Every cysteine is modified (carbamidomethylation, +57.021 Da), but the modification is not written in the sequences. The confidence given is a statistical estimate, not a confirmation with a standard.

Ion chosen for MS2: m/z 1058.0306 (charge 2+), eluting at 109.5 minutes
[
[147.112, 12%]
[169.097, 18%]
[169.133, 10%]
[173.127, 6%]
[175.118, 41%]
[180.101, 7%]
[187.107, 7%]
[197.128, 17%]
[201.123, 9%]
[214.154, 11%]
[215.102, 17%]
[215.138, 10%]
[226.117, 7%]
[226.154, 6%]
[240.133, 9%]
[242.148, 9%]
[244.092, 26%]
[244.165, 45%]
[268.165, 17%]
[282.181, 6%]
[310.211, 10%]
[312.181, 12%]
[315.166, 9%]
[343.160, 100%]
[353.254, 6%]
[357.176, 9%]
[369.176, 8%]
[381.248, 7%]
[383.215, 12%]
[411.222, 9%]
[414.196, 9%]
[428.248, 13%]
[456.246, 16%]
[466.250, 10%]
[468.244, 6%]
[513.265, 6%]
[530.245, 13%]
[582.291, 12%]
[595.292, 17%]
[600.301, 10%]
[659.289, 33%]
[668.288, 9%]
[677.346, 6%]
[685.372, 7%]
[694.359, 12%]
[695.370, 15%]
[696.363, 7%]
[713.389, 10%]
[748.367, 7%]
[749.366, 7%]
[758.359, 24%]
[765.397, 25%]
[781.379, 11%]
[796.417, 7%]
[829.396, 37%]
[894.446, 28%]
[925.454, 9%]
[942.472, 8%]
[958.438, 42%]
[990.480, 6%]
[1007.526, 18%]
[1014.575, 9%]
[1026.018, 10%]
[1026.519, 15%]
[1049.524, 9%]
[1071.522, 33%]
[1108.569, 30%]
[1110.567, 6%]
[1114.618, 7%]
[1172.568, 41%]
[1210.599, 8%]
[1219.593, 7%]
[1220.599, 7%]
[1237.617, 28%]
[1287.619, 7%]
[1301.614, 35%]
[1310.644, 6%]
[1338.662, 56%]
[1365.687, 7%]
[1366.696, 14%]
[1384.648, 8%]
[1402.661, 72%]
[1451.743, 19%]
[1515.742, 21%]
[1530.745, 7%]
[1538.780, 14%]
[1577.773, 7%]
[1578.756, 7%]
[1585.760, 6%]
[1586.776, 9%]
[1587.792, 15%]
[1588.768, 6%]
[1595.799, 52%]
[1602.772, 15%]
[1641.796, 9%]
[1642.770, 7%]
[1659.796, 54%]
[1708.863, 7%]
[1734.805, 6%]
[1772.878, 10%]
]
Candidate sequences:
  VN(deam)QIGSLTETLEAVEM(ox)AHR (0.90)
Modified residues: deamidation on N2 and oxidation on M16
Molecular formula: C88H147N25O33S
Monoisotopic mass: 2114.0314 Da
Fragment matches: 173.13 = int(SL-CO), 175.12 = y1, 187.11 = a2, 197.13 = int(LT-H2O), 201.12 = int(SL), 214.15 = int(QI-CO), 215.10 = b2, 215.14 = int(LT), 242.15 = int(QI), 244.09 = int(N(deam)Q), 312.18 = y2, 315.17 = a3, 343.16 = b3, 357.18 = int(N(deam)QI), 383.22 = y3, 414.20 = int(N(deam)QIG), 428.25 = a4, 456.25 = b4, 466.25 = y4-CH4SO, 513.27 = b5, 530.25 = y4, 582.29 = b6-H2O, 595.29 = y5-CH4SO, 600.30 = b6, 659.29 = y5, 694.36 = y6-CH4SO, 695.37 = b7-H2O, 749.37 = y13-H2O^2, 758.36 = y6, 765.40 = y7-CH4SO, 796.42 = b8-H2O, 829.40 = y7, 894.45 = y8-CH4SO, 925.45 = b9-H2O, 958.44 = y8, 1007.53 = y9-CH4SO, 1026.02 = p-CH4SO^2, 1026.52 = p-CH4SO^2 isotope, 1071.52 = y9, 1108.57 = y10-CH4SO, 1172.57 = y10, 1237.62 = y11-CH4SO, 1301.61 = y11, 1338.66 = y12-CH4SO, 1384.65 = y12-H2O, 1402.66 = y12, 1451.74 = y13-CH4SO, 1515.74 = y13, 1538.78 = y14-CH4SO, 1585.76 = y14-NH3, 1586.78 = y14-NH3 isotope, 1587.79 = y14-NH3 2nd isotope, 1595.80 = y15-CH4SO, 1602.77 = y14, 1641.80 = y15-H2O, 1642.77 = y15-NH3, 1659.80 = y15, 1772.88 = y16

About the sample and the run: Digestion: trypsin. The measurements used Q Exactive Plus as the mass spectrometer and HCD for fragmentation.